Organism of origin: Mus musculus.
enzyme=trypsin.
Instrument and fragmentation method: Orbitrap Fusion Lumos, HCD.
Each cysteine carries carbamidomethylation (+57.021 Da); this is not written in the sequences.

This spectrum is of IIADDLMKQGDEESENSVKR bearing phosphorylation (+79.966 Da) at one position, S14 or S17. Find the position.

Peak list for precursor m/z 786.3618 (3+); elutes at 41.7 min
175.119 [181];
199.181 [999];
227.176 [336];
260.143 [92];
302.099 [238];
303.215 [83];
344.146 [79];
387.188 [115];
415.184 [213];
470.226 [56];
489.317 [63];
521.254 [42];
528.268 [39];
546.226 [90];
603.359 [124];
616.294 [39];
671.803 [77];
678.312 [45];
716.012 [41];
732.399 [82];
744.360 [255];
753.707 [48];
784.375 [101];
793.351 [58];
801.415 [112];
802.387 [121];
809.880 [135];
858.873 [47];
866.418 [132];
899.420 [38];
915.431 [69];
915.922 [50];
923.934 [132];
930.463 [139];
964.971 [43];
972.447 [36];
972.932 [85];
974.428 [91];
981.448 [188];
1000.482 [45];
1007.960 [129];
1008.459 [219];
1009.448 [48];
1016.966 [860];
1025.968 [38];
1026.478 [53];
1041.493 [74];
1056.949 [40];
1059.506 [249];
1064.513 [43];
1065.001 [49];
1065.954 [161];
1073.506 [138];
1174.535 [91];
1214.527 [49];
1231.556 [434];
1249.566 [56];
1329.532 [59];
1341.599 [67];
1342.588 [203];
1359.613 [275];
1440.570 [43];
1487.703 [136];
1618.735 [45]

A modification at S14 accounts for y4 at 489.317, y5 at 603.359 and y6 at 732.399, whereas one at S17 does not. S14 carries the modification: IIADDLMKQGDEES[+79.9663]ENSVKR.

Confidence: 99%
Peak assignments: 175.12: y1, 303.22: y2, 489.32: y4, 603.36: y5, 732.40: y6, 1329.53: y11, 793.35: y13^2, 858.87: y14^2, 972.93: y16^2, 1065.95: y18^2, 227.18: b2, 528.27: b5, 801.42: y7-H3PO4, 930.46: y8-H3PO4, 1059.51: y9-H3PO4, 1174.54: y10-H3PO4, 1231.56: y11-H3PO4, 1359.61: y12-H3PO4, 1440.57: y12-NH3, 1487.70: y13-H3PO4, 744.36: y13-H3PO4^2, 1618.74: y14-H3PO4, 809.88: y14-H3PO4^2, 866.42: y15-H3PO4^2, 923.93: y16-H3PO4^2, 981.45: y17-H3PO4^2, 1016.97: y18-H3PO4^2, 1056.95: y18-H2O^2, 1073.51: y19-H3PO4^2, 199.18: a2, 753.71: parent-H3PO4^3, 260.14: internal MK, 302.10: internal ADD, 344.15: internal DDL, 415.18: internal IADD